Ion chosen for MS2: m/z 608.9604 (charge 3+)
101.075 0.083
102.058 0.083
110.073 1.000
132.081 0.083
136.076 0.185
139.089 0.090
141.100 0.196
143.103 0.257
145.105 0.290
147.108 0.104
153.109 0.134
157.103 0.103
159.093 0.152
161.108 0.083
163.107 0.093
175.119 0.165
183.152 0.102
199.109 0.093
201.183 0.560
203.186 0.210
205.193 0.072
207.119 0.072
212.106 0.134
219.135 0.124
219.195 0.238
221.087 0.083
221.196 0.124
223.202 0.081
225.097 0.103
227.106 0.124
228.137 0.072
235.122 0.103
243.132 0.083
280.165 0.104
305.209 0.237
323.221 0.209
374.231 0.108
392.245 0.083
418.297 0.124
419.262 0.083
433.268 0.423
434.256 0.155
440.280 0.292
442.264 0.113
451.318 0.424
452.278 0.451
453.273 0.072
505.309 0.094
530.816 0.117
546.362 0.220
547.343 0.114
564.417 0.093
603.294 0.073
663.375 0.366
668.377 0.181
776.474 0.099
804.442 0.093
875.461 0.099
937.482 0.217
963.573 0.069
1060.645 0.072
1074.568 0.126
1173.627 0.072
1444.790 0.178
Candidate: [iTRAQ8plex]-QIFEDHVFC[Methylthio]HSL
Est. probability: 65%
Observed mass: 1823.859 Da
Identified fragments: 110.073: H immonium; 219.135: y2; 433.268: b1; 546.362: b2; 603.294: parent-NH3^3; 804.442: b4-H2O; 937.482: b5; 1074.568: b6; 1173.627: b7

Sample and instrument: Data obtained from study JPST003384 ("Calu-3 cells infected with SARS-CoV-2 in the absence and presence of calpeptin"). Biological source: Homo sapiens. Sample conditions: strain: Calu-3; material: cells. Proteins were cut into peptides with trypsin. Which instrument? TripleTOF 5600.